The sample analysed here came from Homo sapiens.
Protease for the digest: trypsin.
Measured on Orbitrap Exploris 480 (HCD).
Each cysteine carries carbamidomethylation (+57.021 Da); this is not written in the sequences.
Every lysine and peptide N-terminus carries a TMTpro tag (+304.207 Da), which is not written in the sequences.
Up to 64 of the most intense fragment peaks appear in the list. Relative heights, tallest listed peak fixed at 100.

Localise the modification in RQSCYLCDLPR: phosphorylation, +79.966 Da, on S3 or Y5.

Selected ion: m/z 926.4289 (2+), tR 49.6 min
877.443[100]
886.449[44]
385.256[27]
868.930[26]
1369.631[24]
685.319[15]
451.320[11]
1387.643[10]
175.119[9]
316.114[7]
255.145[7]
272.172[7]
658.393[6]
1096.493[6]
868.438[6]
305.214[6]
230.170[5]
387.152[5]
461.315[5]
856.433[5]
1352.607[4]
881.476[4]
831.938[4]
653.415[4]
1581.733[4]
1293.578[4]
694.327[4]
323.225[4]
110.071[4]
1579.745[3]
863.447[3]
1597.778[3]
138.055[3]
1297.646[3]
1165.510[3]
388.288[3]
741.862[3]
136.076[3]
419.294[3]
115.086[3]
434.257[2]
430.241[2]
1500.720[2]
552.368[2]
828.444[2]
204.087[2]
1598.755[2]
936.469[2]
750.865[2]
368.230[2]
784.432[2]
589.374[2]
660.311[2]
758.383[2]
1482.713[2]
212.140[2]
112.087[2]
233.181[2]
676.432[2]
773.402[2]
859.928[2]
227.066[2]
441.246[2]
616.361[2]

With the modification at S3, the peptide reads RQS[+79.9663]CYLCDLPR. It is S3, and not Y5, that fits y(7) at 936.469 and y(8) at 1096.493.

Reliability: 0.99
Peak annotations: imm. R-NH3 112.09, imm. Y 136.08, y(1) 175.12, y(2)-NH3 255.15, y(2) 272.17, whole tag 305.21, y(3)-NH3 368.23, y(3) 385.26, b(1) 461.32, b(2) 589.37, b(3)-H3PO4 658.39, y(5) 660.31, b(8)-H3PO4++ 685.32, b(9)-H3PO4++ 741.86, y(6) 773.40, parent-H3PO4++ 877.44, y(7) 936.47, y(8) 1096.49, y(9)-H3PO4 1165.51, y(10)-H3PO4 1293.58, b(8)-H3PO4 1369.63, b(9)-H3PO4 1482.71